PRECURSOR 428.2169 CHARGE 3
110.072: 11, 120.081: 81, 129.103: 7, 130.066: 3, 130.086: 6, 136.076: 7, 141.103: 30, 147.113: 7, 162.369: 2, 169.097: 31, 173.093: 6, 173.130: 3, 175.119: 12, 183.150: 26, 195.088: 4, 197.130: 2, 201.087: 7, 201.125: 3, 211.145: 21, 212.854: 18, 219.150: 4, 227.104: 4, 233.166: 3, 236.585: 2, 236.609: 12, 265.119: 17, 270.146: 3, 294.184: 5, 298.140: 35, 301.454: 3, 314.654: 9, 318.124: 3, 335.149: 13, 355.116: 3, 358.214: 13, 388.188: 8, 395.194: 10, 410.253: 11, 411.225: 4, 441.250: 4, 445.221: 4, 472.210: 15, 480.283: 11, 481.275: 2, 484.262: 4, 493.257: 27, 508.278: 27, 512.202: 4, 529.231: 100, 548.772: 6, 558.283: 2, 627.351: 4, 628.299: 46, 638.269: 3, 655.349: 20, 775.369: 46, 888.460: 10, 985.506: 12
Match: PAEPLFVGHC(cam)R
Probability correct: 0.99
Could also be: none in contention
Formula: C57H87N17O15S | Monoisotopic mass: 1281.6288 Da | Matched intensity: 87% | Bond coverage: 9 of 10 | Source protein: Beta-hexosaminidase (hexb, A0A8M2BJ34) | Species: Danio rerio | Observed mass: 1281.629 Da | Specificity: one end was not made by the enzyme
Annotated peaks:
mz,ion
110.072,H immonium
120.081,F immonium
141.103,a_2
169.097,b_2
173.093,int(AE-CO)
175.119,y_1
183.150,int(PL-CO)
195.088,int(GH)
201.087,int(AE)
211.145,int(PL)
227.104,int(EP)
236.609,y_3++
265.119,y_4++
270.146,a_3
298.140,b_3
314.654,y_5++
318.124,y_2-NH3
335.149,y_2
358.214,int(PLF)
388.188,y_6++
395.194,b_4
411.225,int(AEPL)
472.210,y_3
480.283,a_5
493.257,y_8++
508.278,b_5
512.202,y_4-NH3
529.231,y_4
548.772,y_9-H2O++
627.351,a_6
628.299,y_5
655.349,b_6
775.369,y_6
888.460,y_7
985.506,y_8

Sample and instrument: The specimen is from Danio rerio. Experimental condition: material: gastrointestinal tract. Digested with trypsin. For these measurements the instrument was Q Exactive HF and fragmentation was done by HCD.